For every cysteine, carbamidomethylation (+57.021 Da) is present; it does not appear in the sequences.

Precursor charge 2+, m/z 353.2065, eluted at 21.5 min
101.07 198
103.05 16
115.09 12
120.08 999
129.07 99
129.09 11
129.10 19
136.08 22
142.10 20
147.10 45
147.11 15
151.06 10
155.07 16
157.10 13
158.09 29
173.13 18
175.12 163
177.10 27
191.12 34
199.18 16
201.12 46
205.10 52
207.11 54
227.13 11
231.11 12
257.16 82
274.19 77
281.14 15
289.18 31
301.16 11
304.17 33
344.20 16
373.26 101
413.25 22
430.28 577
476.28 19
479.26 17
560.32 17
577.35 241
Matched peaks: 175.12 y1 +R, 274.19 y2 +V, 373.26 y3 +V, 430.28 y4 +G, 577.35 y5 +F, 289.18 y5^2+, 129.07 b2 +GA, 158.09 y1-17, 257.16 y2-17, 413.25 y4-17, 560.32 y5-17, 101.07 a2, 344.20 parent-18^2+, 129.10 internal GV-28, 157.10 internal GV, 177.10 internal FG-28, 205.10 internal FG, 304.17 internal FGV, 120.08 F immonium
Potential peptides:
#1 GAFGVVR: confident, 99%
Mods: none | Precursor error: +2.1 ppm | Explained intensity: 87% | Backbone bonds with an ion: 5 of 6 | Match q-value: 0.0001

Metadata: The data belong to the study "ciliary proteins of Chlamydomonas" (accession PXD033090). Sample organism: Chlamydomonas reinhardtii. Conditions of this sample: strain: 21gr (CC-1690, mt+); genotype: wild type; material: cilia. Digestion protease: trypsin. For these measurements the instrument was Q Exactive HF and fragmentation was done by HCD.